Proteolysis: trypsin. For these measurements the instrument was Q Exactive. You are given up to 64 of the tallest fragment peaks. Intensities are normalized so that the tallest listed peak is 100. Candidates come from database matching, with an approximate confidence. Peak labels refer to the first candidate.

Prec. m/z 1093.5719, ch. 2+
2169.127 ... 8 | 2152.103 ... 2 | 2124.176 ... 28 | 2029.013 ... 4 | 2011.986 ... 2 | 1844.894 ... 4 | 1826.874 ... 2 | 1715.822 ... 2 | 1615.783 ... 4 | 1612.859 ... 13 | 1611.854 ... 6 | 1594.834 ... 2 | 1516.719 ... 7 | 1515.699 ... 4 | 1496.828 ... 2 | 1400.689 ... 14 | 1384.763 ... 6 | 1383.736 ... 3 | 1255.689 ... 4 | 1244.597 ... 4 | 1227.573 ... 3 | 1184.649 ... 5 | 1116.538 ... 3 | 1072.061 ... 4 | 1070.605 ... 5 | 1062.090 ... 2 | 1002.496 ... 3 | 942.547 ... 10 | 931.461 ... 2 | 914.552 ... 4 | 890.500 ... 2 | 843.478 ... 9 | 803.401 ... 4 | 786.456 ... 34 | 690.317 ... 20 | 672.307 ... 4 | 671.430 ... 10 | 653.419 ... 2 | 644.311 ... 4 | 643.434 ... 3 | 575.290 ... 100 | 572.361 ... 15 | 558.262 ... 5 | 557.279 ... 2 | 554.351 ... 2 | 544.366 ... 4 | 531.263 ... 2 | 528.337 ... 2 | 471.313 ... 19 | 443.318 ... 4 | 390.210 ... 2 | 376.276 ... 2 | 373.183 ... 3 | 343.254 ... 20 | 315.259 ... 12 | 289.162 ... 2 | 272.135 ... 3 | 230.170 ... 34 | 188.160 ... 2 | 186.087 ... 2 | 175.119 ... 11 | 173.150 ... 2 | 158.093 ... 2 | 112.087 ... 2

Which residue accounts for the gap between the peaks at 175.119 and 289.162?
Gap: 114.043 | Match: asparagine (N) | Residue mass: 114.043

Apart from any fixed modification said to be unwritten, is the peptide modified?
Yes. Modification entry: a TMT 6/10/11-plex tag on the N-terminus and deamidation on N13.

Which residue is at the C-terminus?
Arginine, R.

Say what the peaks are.
y1	175.119
y2	289.162
y3	390.210
y5	575.290
y6	690.317
y7	803.401
y8	931.461
y9	1002.496
y10	1116.538
y11	1244.597
y13	1400.689
y16	1715.822
b1	343.254
b2	471.313
b3	572.361
b4	671.430
b5	786.456
b6	843.478
b7	942.547
b8	1070.605
b9	1184.649
b10	1255.689
b11	1383.736
b12	1496.828
b13	1611.854
y1-NH3	158.093
y2-NH3	272.135
y3-NH3	373.183
y5-H2O	557.279
y5-NH3	558.262
y6-H2O	672.307
y11-NH3	1227.573
y17-NH3	1826.874
b3-H2O	554.351
b4-H2O	653.419
b13-NH3	1594.834
a1	315.259
a2	443.318
a3	544.366
a4	643.434
a7	914.552
NA internal	186.087
R-NH3 immonium	112.087
tag ion	230.170

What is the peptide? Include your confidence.
(tmt)-LQTVDGVQNAQLN(deam)GQTNR
Confidence: secure, 99%

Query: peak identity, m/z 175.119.
The peak at m/z 175.119 belongs to y1, i.e. the last residue (R), charge 1+.